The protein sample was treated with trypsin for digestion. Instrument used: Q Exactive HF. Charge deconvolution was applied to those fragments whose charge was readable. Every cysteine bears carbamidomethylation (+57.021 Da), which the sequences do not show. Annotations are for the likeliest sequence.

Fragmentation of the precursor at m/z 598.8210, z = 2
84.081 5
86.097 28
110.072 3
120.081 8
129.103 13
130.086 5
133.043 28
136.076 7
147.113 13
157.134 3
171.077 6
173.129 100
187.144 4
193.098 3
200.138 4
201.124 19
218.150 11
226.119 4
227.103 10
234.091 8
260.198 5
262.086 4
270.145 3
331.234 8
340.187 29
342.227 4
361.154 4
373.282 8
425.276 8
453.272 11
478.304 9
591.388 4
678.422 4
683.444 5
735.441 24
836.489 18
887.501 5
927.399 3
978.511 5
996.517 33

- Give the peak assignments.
  147.113 y1 +K | 218.150 y2 +A | 331.234 y3 +L | 478.304 y4 +F | 591.388 y5 +L | 678.422 y6 +S | 735.441 y7 +G | 836.489 y8 +T | 996.517 y9 +C | 201.124 b2 +SI | 361.154 b3 +C | 129.103 y1-H2O | 130.086 y1-NH3 | 200.138 y2-H2O | 978.511 y9-H2O | 173.129 a2 | 234.091 int. CT-CO | 262.086 int. CT | 84.081 imm(K-NH3) | 86.097 imm(L/I) | 120.081 imm(F) | 133.043 imm(C(cam))

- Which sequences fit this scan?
  SICTGSLFLAK (firm, 99%)

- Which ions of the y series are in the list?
  y1, y2, y3, y4, y5, y6, y7, y8 and y9.

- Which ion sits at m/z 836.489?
  Peak m/z 836.489 -> y8: the last 8 residues (TGSLFLAK), charge 1+.

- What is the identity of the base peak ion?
  m/z 173.129 is a2: the first 2 residues (SI), charge 1+, minus CO.